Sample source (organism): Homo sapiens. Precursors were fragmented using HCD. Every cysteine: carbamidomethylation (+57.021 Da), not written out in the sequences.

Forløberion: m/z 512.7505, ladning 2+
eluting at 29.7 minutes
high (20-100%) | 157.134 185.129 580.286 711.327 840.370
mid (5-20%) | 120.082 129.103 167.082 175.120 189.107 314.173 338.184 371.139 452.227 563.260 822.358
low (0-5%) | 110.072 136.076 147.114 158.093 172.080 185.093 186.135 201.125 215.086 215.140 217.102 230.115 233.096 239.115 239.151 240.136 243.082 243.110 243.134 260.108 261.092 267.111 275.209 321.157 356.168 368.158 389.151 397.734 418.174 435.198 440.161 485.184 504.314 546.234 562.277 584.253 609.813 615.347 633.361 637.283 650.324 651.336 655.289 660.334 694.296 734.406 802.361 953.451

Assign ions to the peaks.
| m/z | ion |
|---|---|
| 175.12 | y1 +R |
| 338.18 | y2 +Y |
| 452.23 | y3 +N |
| 580.29 | y4 +Q |
| 711.33 | y5 +M |
| 356.17 | y5(2+) |
| 840.37 | y6 +E |
| 953.45 | y7 +L |
| 185.13 | b2 +AL |
| 314.17 | b3 +E |
| 158.09 | y1-NH3 |
| 321.16 | y2-NH3 |
| 435.20 | y3-NH3 |
| 562.28 | y4-H2O |
| 563.26 | y4-NH3 |
| 694.30 | y5-NH3 |
| 822.36 | y6-H2O |
| 157.13 | a2 |
| 215.14 | internal LE-CO |
| 233.10 | internal EM-CO |
| 243.08 | internal EM-H2O |
| 243.11 | internal QN |
| 243.13 | internal LE |
| 260.11 | internal MQ |
| 261.09 | internal EM |
| 371.14 | internal EMQ-H2O |
| 389.15 | internal EMQ |
| 136.08 | immonium Y |

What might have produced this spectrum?
ALEMQNYR - 99%

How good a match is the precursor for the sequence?
Calculated m/z: 512.7477; error: +5.5 ppm.

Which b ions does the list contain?
b2 and b3.

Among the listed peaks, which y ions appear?
y1, y2, y3, y4, y5, y6 and y7.